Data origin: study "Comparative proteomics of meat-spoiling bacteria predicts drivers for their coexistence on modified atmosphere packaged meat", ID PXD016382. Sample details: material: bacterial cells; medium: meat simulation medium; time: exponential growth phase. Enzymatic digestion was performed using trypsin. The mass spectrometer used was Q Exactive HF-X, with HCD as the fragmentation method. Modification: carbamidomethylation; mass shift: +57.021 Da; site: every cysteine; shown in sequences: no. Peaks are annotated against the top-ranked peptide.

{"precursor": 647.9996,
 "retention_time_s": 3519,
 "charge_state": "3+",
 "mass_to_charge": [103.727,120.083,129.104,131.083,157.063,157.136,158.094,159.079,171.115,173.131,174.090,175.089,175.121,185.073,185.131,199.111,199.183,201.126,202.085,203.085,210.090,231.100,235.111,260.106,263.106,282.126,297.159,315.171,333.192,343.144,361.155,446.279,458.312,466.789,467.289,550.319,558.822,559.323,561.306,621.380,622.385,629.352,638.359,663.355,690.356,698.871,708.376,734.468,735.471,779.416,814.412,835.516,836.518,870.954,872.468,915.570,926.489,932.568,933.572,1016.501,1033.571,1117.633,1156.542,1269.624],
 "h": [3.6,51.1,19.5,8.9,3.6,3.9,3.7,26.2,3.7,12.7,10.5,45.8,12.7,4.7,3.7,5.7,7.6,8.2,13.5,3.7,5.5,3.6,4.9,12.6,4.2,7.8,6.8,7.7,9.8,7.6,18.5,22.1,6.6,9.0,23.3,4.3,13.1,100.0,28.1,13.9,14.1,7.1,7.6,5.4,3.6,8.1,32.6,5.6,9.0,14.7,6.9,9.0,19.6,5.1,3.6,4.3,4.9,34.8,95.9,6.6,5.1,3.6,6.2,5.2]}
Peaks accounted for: Imm-F (120.083); y_1-NH3 (158.094); a_2 (174.090); y_1 (175.121); b_2 (202.085); b_3-H2O (297.159); b_3 (315.171); y_3 (333.192); y_4 (446.279); y_5 (561.306); y_6 (708.376); y_7 (779.416); y_14++ (814.412); y_15++ (870.954); y_8 (926.489); b_9 (1016.501); y_10 (1156.542); y_11 (1269.624)
ID: NSITEKLDDFAFDLSAR
Confidence: almost certain, 99%
Error: +14.9 ppm; Intensity explained: 28%; Bonds covered: 11 of 16; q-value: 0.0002; Protein match: 23S rRNA (Uracil(1939)-C(5))-methyltransferase RlmD (rlmD, A0AAW9K162); Position in protein: 271-287; Organism: Carnobacterium maltaromaticum